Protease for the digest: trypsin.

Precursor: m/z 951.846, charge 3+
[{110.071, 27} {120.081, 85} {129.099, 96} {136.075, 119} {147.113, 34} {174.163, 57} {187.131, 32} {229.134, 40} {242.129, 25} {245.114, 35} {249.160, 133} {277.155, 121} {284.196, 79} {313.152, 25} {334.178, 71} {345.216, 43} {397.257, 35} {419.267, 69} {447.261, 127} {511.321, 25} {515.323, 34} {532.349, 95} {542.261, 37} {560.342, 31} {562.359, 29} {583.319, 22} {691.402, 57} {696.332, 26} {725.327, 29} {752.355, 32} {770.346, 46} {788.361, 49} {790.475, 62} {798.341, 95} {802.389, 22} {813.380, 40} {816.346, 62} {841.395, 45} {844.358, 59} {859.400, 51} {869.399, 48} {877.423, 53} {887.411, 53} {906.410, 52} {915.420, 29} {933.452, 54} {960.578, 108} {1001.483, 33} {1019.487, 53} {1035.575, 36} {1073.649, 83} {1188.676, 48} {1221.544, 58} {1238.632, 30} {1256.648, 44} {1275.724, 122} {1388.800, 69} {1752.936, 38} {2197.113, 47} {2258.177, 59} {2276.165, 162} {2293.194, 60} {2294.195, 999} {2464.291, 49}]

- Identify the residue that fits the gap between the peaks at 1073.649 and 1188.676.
  Between the peaks lies a gap of 115.027, matching aspartate (D), for which the residue mass is 115.027.

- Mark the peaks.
  147.113 (y1 +K); 562.359 (y5); 691.402 (y6 +E); 790.475 (y7 +V); 960.578 (y9 +GL); 1073.649 (y10 +L); 1188.676 (y11 +D); 1275.724 (y12 +S); 1388.800 (y13 +I); 1752.936 (y17); 2197.113 (y23); 2294.195 (y24 +P); 2464.291 (y26 +GL); 277.155 (b2 +LY); 447.261 (b4 +LG); 560.342 (b5 +L); 2276.165 (y24-H2O); 249.160 (a2); 419.267 (a4); 532.349 (a5); 284.196 (int LGL); 313.152 (int PGSA); 334.178 (int YLG); 136.075 (Y immonium)

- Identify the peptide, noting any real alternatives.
  - LYLGLPGSATGAGSGYISDLGLVESTVKK | 0.99

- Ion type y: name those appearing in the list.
  y1, y5, y6, y7, y9, y10, y11, y12, y13, y17, y23, y24 and y26.

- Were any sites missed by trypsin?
  1 in total, after K28.